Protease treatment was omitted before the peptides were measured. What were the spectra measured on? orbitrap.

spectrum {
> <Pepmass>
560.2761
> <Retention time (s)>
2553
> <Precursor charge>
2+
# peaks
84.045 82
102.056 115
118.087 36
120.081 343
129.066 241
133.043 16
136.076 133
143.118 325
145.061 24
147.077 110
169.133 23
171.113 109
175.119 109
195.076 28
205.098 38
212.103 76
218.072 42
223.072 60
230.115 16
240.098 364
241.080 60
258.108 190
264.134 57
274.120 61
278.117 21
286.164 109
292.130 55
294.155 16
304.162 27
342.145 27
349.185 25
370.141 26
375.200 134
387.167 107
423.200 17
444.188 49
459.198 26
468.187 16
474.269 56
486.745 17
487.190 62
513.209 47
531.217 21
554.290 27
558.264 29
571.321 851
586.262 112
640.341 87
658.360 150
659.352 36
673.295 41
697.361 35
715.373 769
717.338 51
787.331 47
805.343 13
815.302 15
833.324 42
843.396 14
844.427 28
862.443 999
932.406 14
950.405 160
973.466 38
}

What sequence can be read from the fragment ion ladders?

The precursor has m/z 560.2761 and charge 2+, which gives a neutral mass of 1118.538 Da.

y ladder, starting at 19.018 for water plus a proton, read from the C-terminus:
y1 175.119: +156.101 = R
y2 304.162: +129.043 = E
y3 375.200: +71.038 = A
y4 474.269: +99.069 = V
y5 571.321: +97.052 = P
y7 715.373: +144.052 = a gap consistent with G + S
y8 862.443: +147.070 = F
The last y ion falls 257.10 short of MH+, which corresponds to a gap consistent with A + W, or E + Q

Putting the steps together: [257.10 Da]F[144.052 Da]PVAER. This is not a full sequence.

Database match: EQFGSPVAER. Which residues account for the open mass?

The gap of 257.10 is EQ, calculated 257.101.
The gap of 144.052 is GS, calculated 144.053.
Its calculated mass is 1118.536 Da, and the precursor gives 1118.538.

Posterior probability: 99%
Identified fragments: immonium E-H2O (84.045), a1 (102.056), immonium F (120.081), internal VA-CO (143.118), internal GS (145.061), internal VA (171.113), y1 (175.119), internal FG (205.098), a2 (230.115), b2-H2O (240.098), b2-NH3 (241.080), b2 (258.108), internal FGS-H2O (274.120), y5++ (286.164), internal FGS (292.130), y2 (304.162), y7-H2O++ (349.185), y3 (375.200), b3-H2O (387.167), b4-H2O (444.188), y4 (474.269), y9-H2O++ (486.745), b5-H2O (531.217), y5-NH3 (554.290), y5 (571.321), y6-H2O (640.341), y7-H2O (697.361), y7 (715.373), y8-H2O (844.427), y8 (862.443)